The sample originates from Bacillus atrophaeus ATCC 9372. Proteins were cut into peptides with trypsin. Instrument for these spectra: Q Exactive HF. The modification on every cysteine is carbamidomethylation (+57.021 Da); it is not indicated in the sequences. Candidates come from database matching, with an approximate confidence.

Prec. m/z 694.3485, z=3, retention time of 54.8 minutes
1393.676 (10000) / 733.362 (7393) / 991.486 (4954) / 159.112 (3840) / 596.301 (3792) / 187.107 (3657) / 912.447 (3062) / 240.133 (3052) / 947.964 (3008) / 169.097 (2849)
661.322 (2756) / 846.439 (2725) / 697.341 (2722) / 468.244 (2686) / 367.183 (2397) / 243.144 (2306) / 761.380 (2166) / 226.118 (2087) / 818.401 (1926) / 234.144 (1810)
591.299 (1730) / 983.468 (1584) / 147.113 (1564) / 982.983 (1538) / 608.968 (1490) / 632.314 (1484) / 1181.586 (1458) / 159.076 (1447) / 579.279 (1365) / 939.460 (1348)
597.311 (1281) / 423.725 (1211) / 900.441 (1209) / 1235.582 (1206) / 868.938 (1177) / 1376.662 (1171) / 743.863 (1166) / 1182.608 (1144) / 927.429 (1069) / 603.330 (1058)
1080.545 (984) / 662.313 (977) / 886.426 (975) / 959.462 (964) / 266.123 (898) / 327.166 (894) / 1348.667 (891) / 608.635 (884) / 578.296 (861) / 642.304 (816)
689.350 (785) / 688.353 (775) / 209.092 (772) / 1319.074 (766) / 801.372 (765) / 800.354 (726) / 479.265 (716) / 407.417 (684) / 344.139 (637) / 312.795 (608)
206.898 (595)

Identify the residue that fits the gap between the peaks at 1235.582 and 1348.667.
Here the gap is 113.085, a match for leucine or isoleucine (L/I) with its residue mass of 113.084.

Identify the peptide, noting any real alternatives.
VSASTNKPDTSFIHQSFSK (0.99)

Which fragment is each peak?
147.113 is y1 | 234.144 is y2 | 468.244 is y4 | 596.301 is y5 | 733.362 is y6 | 367.183 is y6^2 | 846.439 is y7 | 423.725 is y7^2 | 1080.545 is y9 | 1181.586 is y10 | 591.299 is y10^2 | 1393.676 is y12 | 697.341 is y12^2 | 761.380 is y13^2 | 818.401 is y14^2 | 868.938 is y15^2 | 912.447 is y16^2 | 608.635 is y16^3 | 947.964 is y17^2 | 632.314 is y17^3 | 991.486 is y18^2 | 661.322 is y18^3 | 187.107 is b2 | 688.353 is b7 | 900.441 is b9 | 1235.582 is b12 | 1348.667 is b13 | 578.296 is y5-H2O | 579.279 is y5-NH3 | 1376.662 is y12-NH3 | 939.460 is y17-NH3^2 | 982.983 is y18-NH3^2 | 169.097 is b2-H2O | 240.133 is b3-H2O | 327.166 is b4-H2O | 983.468 is b10-H2O | 959.462 is b18-NH3^2 | 159.112 is a2 | 159.076 is internal-SA | 243.144 is internal-NK | 266.123 is internal-HQ | 608.968 is y16^3 iso1